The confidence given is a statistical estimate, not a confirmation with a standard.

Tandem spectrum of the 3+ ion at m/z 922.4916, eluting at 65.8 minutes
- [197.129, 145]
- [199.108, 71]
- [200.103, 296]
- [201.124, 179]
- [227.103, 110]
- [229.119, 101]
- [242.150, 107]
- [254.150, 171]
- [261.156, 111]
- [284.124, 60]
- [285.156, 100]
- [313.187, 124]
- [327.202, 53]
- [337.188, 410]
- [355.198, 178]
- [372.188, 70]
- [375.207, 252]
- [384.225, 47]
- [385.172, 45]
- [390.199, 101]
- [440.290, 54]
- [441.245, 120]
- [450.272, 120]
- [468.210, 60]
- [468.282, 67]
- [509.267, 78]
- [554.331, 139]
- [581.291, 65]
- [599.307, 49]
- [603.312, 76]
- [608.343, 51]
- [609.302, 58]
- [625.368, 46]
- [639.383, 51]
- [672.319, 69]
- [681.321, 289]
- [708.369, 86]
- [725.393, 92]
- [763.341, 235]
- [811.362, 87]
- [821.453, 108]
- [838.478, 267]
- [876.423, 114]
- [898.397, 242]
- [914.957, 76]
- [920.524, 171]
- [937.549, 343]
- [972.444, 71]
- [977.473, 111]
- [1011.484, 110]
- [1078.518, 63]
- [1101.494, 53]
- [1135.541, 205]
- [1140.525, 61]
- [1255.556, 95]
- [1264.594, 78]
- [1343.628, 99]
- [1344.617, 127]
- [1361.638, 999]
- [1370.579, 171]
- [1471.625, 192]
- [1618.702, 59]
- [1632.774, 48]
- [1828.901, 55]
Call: AQIQIGNIVPVGTLPEGTTIC[+57.0215]NVENK, probability 0.99
PTMs: carbamidomethylation on C21; Backbone bonds with an ion: 18 of 25; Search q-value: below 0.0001; Observed mass: 2764.453 Da
Annotation:
- [197.129, 145] "internal VP"
- [199.108, 71] "internal PE-28"
- [200.103, 296] "b2"
- [201.124, 179] "internal VE-28"
- [227.103, 110] "internal PE"
- [229.119, 101] "internal VE"
- [242.150, 107] "internal QI"
- [254.150, 171] "internal PVG"
- [261.156, 111] "y2"
- [284.124, 60] "internal PEG"
- [285.156, 100] "internal IGN"
- [313.187, 124] "b3"
- [327.202, 53] "internal NIV"
- [337.188, 410] "unknown"
- [355.198, 178] "internal PVGT"
- [372.188, 70] "y3-18"
- [375.207, 252] "unknown"
- [384.225, 47] "internal GNIV"
- [385.172, 45] "internal PEGT"
- [390.199, 101] "y3"
- [440.290, 54] "unknown"
- [441.245, 120] "b4"
- [450.272, 120] "unknown"
- [468.210, 60] "unknown"
- [468.282, 67] "internal PVGTL"
- [509.267, 78] "unknown"
- [554.331, 139] "b5"
- [581.291, 65] "unknown"
- [599.307, 49] "internal PEGTTI"
- [603.312, 76] "y5"
- [608.343, 51] "unknown"
- [609.302, 58] "unknown"
- [625.368, 46] "unknown"
- [639.383, 51] "unknown"
- [672.319, 69] "y12-18^2"
- [681.321, 289] "y12^2"
- [708.369, 86] "b7-17"
- [725.393, 92] "b7"
- [763.341, 235] "y6"
- [811.362, 87] "unknown"
- [821.453, 108] "b8-17"
- [838.478, 267] "b8"
- [876.423, 114] "y7"
- [898.397, 242] "unknown"
- [914.957, 76] "y17^2"
- [920.524, 171] "b9-17"
- [937.549, 343] "b9"
- [972.444, 71] "unknown"
- [977.473, 111] "y8"
- [1011.484, 110] "unknown"
- [1078.518, 63] "y9"
- [1101.494, 53] "unknown"
- [1135.541, 205] "y10"
- [1140.525, 61] "unknown"
- [1255.556, 95] "unknown"
- [1264.594, 78] "y11"
- [1343.628, 99] "y12-18"
- [1344.617, 127] "y12-17"
- [1361.638, 999] "y12"
- [1370.579, 171] "unknown"
- [1471.625, 192] "unknown"
- [1618.702, 59] "unknown"
- [1632.774, 48] "y15"
- [1828.901, 55] "y17"

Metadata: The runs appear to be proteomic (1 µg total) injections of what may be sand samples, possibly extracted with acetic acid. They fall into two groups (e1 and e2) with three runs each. The peptides result from digestion with trypsin. Fragmentation was carried out by HCD.